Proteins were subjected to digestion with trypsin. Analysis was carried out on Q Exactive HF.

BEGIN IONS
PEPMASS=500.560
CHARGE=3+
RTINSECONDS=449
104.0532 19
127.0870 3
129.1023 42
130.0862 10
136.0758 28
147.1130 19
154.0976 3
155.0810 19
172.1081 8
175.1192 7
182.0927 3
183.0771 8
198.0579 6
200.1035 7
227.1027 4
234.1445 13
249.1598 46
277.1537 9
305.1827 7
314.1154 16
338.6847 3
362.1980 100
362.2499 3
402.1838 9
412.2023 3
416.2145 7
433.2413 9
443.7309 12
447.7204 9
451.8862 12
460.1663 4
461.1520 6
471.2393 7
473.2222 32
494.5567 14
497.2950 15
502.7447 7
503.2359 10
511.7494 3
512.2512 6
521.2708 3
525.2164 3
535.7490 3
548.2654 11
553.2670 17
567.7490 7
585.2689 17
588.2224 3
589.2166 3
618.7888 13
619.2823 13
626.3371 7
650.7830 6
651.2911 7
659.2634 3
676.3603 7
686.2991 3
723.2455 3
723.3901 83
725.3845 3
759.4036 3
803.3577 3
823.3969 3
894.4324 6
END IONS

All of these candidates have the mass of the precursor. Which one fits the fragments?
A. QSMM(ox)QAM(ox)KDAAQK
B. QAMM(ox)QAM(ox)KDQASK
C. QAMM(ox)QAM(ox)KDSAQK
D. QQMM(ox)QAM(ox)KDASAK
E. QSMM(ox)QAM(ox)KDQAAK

B - QAMM(ox)QAM(ox)KDQASK.

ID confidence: 0.98
Ion assignments: 104.05 -> imm M; 129.10 -> y1-H2O; 130.09 -> y1-NH3; 147.11 -> y1; 172.11 -> a2; 182.09 -> b2-H2O; 183.08 -> b2-NH3; 200.10 -> b2; 234.14 -> y2; 305.18 -> y3; 314.12 -> b3-NH3; 338.68 -> y6++; 412.20 -> y7++; 416.21 -> y4-NH3; 433.24 -> y4; 447.72 -> y8++; 460.17 -> b4-H2O; 461.15 -> b4-NH3; 494.56 -> parent-H2O+++; 502.74 -> y9-H2O++; 503.24 -> y9-NH3++; 511.75 -> y9++; 525.22 -> b9-H2O++; 548.27 -> y5; 553.27 -> y10-CH4SO++; 585.27 -> y10++; 588.22 -> b5-H2O; 589.22 -> b5-NH3; 618.79 -> y11-CH4SO++; 650.78 -> y11++; 659.26 -> b6-H2O; 676.36 -> y6; 686.30 -> y12++; 759.40 -> y7-CH4SO; 823.40 -> y7; 894.43 -> y8